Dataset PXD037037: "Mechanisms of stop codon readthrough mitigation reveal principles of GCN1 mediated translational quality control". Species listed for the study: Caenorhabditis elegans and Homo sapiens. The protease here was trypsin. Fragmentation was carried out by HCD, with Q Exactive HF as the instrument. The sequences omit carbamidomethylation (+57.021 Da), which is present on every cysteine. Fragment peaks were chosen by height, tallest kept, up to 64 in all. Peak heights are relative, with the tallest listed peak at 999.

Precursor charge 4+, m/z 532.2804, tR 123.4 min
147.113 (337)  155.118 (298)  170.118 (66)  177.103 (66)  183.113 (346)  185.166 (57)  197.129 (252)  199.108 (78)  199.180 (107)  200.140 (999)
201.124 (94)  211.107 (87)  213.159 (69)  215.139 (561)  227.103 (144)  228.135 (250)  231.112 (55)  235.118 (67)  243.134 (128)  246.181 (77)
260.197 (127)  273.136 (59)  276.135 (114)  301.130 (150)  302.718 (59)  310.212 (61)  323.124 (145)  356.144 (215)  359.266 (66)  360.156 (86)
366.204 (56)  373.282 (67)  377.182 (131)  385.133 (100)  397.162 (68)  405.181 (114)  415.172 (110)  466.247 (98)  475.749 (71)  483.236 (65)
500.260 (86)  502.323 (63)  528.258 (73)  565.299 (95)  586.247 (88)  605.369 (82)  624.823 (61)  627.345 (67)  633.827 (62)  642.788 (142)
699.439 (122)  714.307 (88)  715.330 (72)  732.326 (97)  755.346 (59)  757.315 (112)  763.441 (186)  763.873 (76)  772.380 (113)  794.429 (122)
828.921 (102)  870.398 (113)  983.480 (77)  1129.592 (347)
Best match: NIEILNYHPTHYEELLK [99%]
Elemental formula: C98H148N24O29 | Cleavages seen: 11 of 16 | Order taken from the database: N1-I2, E3-I4, N6-Y7, P9-T10, Y12-E13
Peak labels: [(147.113, "y(1)"), (260.197, "y(2)"), (373.282, "y(3)"), (502.323, "y(4)"), (794.429, "y(6)"), (466.247, "y(7)++"), (1129.592, "y(9)"), (565.299, "y(9)++"), (633.827, "y(10)++"), (772.380, "y(12)++"), (828.921, "y(13)++"), (228.135, "b(2)"), (624.823, "y(10)-H2O++"), (763.873, "y(12)-NH3++"), (211.107, "b(2)-NH3"), (200.140, "a(2)"), (415.172, "internal NYH"), (528.258, "internal LNYH"), (757.315, "internal PTHYEE")]
Further peaks fit a co-eluting peptide: QFTPEEVSAM[Oxidation]VLVK [z=3] - y(2) 246.181, b(2) 276.135, y(3) 359.266, b(3) 377.182, y(5) 605.369, y(7) 763.441